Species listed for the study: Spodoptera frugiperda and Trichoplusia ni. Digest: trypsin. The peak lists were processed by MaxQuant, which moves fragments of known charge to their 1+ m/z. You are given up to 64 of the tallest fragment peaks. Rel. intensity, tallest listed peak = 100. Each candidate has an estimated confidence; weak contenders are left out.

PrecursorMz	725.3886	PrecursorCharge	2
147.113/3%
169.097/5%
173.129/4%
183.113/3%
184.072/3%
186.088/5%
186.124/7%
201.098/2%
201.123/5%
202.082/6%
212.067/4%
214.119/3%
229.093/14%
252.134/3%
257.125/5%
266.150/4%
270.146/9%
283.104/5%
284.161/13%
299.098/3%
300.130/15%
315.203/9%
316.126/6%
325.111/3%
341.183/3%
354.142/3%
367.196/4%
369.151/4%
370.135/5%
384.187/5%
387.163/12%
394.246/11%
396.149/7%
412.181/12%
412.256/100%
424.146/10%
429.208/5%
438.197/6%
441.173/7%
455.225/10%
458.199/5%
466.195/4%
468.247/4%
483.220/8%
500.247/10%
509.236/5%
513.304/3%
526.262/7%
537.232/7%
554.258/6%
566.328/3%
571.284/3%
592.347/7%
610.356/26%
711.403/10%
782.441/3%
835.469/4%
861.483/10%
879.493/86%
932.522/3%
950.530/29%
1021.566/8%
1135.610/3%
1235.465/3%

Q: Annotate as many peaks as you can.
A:
- 147.11: y1+
- 315.20: y3+
- 412.26: y4+
- 513.30: y5+
- 610.36: y6+
- 711.40: y7+
- 782.44: y8+
- 879.49: y9+
- 950.53: y10+
- 1021.57: y11+
- 1135.61: y12+
- 201.12: b2+
- 429.21: b4+
- 500.25: b5+
- 571.28: b6+
- 394.25: y4-H2O+
- 592.35: y6-H2O+
- 861.48: y9-H2O+
- 932.52: y10-H2O+
- 183.11: b2-H2O+
- 412.18: b4-NH3+
- 483.22: b5-NH3+
- 554.26: b6-NH3+
- 173.13: a2+
- 169.10: internal AP
- 184.07: internal SN-H2O
- 186.09: internal NA
- 201.10: internal NN-CO
- 202.08: internal SN
- 229.09: internal NN
- 252.13: internal PAT-H2O
- 257.13: internal NAA
- 266.15: internal PPA
- 270.15: internal PAT
- 300.13: internal NNA
- 316.13: internal SNN
- 341.18: internal APAT
- 367.20: internal PATP
- 387.16: internal SNNA
- 468.25: internal PATPT

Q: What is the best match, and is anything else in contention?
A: LSNNAAPATPTPPAK (firm)

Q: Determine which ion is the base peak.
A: Identity of m/z 412.256: y4+ - the last 4 residues (PPAK), charge 1+.

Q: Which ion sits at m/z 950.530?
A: At m/z 950.530: y10+, corresponding to the last 10 residues (APATPTPPAK), charge 1+.

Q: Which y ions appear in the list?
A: y1, y3, y4, y5, y6, y7, y8, y9, y10, y11 and y12.

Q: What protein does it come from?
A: SFRICE_009943 (SFRICE_009943, A0A2H1VFZ5, Spodoptera frugiperda), residues 387 to 401.